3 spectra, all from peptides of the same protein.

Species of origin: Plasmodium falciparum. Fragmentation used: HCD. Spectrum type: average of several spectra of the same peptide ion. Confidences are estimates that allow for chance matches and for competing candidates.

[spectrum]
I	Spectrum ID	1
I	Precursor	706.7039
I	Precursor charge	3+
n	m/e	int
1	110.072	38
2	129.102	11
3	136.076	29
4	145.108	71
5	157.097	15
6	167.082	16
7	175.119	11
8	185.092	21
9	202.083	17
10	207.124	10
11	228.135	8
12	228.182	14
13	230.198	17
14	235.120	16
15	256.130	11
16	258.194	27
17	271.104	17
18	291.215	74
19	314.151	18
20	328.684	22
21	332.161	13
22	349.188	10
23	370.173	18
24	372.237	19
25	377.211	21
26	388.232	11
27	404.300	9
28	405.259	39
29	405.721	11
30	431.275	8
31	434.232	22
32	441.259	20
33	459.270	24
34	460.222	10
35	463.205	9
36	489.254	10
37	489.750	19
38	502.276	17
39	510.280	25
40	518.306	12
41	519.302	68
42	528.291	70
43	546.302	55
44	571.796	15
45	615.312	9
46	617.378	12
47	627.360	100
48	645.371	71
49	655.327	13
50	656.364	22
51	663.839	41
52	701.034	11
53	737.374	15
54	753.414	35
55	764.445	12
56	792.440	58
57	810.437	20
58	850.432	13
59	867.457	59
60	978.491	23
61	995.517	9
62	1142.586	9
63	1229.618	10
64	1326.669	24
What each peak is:
b5-18	627.360
y1	291.215
tag ion	145.108
b5	645.371
b4-18	528.291
y3	519.302
y7	867.457
b6	792.440
b4	546.302
y11^2	663.839
y2	405.259
Imm-H	110.072
y5	753.414
b1	258.194
b3	459.270
y11	1326.669
y8-17	978.491
y4^2	328.684
y7^2	434.232
y4	656.364
internal PS	185.092
y5^2	377.211
b3-18	441.259
y6	810.437
y8-17^2	489.750
b2	372.237
internal FPS-18	314.151
internal NS	202.083
y3-17	502.276
a1	230.198
internal PH	235.120
internal PS-18	167.082
y12^2	737.374
y9^2	571.796
internal PS-28	157.097
y7-17	850.432
y11-17^2	655.327
internal FPS	332.161
a4	518.306
a6	764.445
a5	617.378
y6^2	405.721
parent-17^3	701.034
y2-17	388.232
y10	1229.618
internal PSFQ	460.222
internal PH-28	207.124
y8	995.517
y9	1142.586
y10^2	615.312
internal PHNN	463.205
a3	431.275
Putative peptide: [iTRAQ4plex]-INSSVFPSFQGGPHNNK[iTRAQ4plex]
Confidence in the match: high, 99%
Could also be: none found

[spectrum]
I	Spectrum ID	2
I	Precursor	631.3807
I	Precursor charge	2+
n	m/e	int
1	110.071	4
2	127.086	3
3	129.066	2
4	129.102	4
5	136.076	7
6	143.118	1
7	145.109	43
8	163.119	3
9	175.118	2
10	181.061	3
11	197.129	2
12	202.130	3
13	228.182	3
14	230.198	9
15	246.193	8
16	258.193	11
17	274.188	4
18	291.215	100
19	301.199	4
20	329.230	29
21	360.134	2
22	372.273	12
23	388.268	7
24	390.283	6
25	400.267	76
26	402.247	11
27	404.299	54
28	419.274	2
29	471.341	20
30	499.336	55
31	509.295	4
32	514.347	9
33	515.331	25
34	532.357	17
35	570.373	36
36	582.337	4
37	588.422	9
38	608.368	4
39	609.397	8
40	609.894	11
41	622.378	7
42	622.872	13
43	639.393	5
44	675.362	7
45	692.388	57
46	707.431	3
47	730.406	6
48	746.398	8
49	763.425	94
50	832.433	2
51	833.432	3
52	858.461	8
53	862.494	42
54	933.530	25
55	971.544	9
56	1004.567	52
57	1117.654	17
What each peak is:
y1	291.215
y5	763.425
b3	400.267
y4	692.388
b4	499.336
y2	404.299
y8	1004.567
tag ion	145.109
y6	862.494
b5	570.373
b2	329.230
y7	933.530
y3-17	515.331
a4	471.341
y3	532.357
parent-17^2	622.872
a3	372.273
b1	258.193
y3-18	514.347
a1	230.198
b8	971.544
b7	858.461
y5-17	746.398
parent-18^2	622.378
y4-17	675.362
b6	730.406
y1-17	274.188
internal AC[Carbamidomethyl]Q	360.134
Putative peptide: [iTRAQ4plex]-IAAVAC[Carbamidomethyl]QLK[iTRAQ4plex]
Confidence in the match: high, 99%
Could also be: none found

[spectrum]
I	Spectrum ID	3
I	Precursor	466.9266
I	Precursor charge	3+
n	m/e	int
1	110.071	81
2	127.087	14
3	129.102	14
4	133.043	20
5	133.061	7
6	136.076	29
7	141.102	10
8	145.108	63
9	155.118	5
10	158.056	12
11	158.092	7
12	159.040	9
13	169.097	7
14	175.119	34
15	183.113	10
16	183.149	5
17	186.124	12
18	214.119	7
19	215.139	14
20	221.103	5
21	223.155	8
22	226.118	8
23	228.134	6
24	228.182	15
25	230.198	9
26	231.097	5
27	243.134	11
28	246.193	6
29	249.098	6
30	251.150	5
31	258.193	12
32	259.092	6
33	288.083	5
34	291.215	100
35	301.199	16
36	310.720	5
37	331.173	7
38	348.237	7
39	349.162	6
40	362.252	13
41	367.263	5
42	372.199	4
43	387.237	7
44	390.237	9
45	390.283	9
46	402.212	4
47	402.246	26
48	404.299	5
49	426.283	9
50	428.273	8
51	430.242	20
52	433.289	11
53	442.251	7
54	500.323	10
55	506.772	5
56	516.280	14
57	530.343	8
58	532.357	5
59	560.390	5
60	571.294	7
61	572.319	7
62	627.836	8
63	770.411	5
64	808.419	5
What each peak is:
tag ion	145.108
y1	175.119
Imm-Y	136.076
Imm-C(cam)	133.043
b3	516.280
b1	258.193
a1	230.198
y1-17	158.092
y5^2	442.251
b2	387.237
y7^2	571.294
y6^2	506.772
y4	770.411
Putative peptide: [iTRAQ4plex]-IEELC[Carbamidomethyl]YK[iTRAQ4plex]R
Confidence in the match: high, 99%
Could also be: none found

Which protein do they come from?
Serine hydroxymethyltransferase (SHMT, Q8I566).

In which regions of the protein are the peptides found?
IEELCYKR (73-80), INSSVFPSFQGGPHNNK (261-277), IAAVACQLK (278-286).

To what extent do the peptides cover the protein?
The covered part amounts to 34 of 442 residues (8%).